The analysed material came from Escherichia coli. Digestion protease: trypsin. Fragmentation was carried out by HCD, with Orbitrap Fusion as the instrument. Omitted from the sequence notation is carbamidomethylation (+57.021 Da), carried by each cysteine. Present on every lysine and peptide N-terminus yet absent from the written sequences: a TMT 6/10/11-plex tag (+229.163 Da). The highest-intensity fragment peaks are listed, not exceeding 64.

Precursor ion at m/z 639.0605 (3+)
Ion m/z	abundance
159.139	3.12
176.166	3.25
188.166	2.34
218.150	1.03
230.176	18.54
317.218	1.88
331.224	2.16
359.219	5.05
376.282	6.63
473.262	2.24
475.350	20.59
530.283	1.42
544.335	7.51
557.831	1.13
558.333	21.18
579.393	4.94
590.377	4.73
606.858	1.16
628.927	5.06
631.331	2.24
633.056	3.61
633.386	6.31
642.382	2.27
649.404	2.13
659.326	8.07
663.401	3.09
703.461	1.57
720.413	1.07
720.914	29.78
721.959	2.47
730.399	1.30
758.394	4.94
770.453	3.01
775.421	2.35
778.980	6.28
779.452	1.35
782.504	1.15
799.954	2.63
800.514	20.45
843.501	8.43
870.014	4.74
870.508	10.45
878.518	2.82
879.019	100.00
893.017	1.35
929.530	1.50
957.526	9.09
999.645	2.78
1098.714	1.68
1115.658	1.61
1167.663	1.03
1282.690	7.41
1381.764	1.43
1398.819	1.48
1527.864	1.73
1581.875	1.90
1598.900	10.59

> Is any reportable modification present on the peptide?
None.

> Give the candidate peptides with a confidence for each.
ENGEVKPLDVK - 0.99

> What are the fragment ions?
376.282 y1 | 475.350 y2 | 590.377 y3 | 703.461 y4 | 800.514 y5 | 579.393 y6^2 | 628.927 y7^2 | 721.959 y9^2 | 778.980 y10^2 | 359.219 b1 | 473.262 b2 | 530.283 b3 | 659.326 b4 | 758.394 b5 | 1115.658 b6 | 558.333 b6^2 | 606.858 b7^2 | 663.401 b8^2 | 720.914 b9^2 | 770.453 b10^2 | 782.504 y5-18 | 331.224 a1 | 631.331 a4 | 730.399 a5 | 633.056 precursor-18^3 | 633.386 precursor-17^3

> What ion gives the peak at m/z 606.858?
The peak at m/z 606.858 comes from b7^2, that is, the first 7 residues (ENGEVKP), charge 2+.